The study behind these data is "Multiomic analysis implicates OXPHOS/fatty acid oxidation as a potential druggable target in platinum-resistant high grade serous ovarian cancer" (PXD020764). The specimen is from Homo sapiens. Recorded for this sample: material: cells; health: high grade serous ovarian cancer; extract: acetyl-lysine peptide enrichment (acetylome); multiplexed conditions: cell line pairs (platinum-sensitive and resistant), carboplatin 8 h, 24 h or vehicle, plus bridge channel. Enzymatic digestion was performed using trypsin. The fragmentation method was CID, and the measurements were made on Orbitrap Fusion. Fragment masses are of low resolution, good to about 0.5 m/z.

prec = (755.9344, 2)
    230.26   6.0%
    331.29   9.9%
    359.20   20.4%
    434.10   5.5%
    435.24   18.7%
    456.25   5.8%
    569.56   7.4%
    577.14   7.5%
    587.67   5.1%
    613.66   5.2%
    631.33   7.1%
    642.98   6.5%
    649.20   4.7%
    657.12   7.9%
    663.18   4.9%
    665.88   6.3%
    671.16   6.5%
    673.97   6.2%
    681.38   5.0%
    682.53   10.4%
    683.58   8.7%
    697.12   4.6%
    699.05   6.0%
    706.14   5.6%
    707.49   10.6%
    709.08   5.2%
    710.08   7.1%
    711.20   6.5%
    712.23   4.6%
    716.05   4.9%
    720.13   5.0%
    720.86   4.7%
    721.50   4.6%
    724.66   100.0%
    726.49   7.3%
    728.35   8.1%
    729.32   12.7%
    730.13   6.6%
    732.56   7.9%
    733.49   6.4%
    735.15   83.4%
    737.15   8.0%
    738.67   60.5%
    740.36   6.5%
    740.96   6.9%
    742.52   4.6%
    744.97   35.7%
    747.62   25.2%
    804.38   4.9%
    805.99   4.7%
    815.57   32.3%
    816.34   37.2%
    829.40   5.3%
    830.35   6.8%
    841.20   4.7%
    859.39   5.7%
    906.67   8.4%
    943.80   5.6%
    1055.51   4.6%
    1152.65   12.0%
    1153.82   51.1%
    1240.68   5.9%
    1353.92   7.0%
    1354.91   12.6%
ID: [+229.1629]-EPIIC[+57.0215]K[+42.0106]NIPR - 0.90
PTMs: a TMT 6/10/11-plex tag on the N-terminus, carbamidomethylation on C5 and acetylation on K6
Formula: C64[13C]4H116N17[15N]O18S
Share of listed intensity explained: 9%
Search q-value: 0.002
Source protein: Isocitrate dehydrogenase [NADP], mitochondrial (IDH2, P48735)
Position in protein: 150-159
Peak labels: 331.29: a1, 359.20: b1, 456.25: b2, 569.56: b3, 682.53: b4, 829.40: y6, 1055.51: y8, 1152.65: y9